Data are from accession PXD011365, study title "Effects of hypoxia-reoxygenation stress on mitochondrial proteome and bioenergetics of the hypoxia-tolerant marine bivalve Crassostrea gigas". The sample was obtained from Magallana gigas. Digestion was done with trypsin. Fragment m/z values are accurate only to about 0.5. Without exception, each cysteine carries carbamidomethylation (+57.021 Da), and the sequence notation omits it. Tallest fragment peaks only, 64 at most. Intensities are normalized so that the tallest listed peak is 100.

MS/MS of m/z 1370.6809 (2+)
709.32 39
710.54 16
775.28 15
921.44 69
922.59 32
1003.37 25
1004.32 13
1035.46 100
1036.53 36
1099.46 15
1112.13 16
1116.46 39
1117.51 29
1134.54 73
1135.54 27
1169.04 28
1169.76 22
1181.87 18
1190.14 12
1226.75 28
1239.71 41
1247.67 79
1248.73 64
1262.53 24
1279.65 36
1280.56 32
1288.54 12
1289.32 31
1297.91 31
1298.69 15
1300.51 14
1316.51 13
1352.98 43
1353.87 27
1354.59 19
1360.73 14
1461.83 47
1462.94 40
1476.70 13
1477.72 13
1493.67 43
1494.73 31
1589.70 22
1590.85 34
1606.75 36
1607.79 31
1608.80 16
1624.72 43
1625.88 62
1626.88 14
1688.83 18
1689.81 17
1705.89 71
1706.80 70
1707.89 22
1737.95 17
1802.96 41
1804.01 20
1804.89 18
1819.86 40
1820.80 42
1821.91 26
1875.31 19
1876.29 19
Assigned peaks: 709.32 (y6), 921.44 (y8), 922.59 (y8+i), 1003.37 (b8), 1004.32 (b8+i), 1035.46 (y9), 1036.53 (y9+i), 1099.46 (b9-NH3), 1116.46 (b9), 1134.54 (y10), 1135.54 (y10+i), 1169.04 (y20²⁺), 1226.75 (y21²⁺), 1247.67 (y11), 1248.73 (y11+i), 1262.53 (b10-NH3), 1279.65 (b10), 1280.56 (b10+i), 1360.73 (y12), 1461.83 (y13), 1462.94 (y13+i), 1476.70 (b12-NH3), 1477.72 (b12-NH3+i), 1493.67 (b12), 1494.73 (b12+i), 1589.70 (b13-NH3), 1606.75 (b13), 1607.79 (b13+i), 1624.72 (y14), 1688.83 (b14-NH3), 1689.81 (b14-NH3+i), 1705.89 (b14), 1706.80 (b14+i), 1737.95 (y15), 1819.86 (b15), 1820.80 (b15+i)
First choice: CKDDVFTHLYTLIVNPDNSYVVK, firm, 99%
Formula: C124H190N30O38S | Calculated monoisotopic mass: 2739.3578 Da | Mass error: -3.9 ppm | Share of listed intensity explained: 67%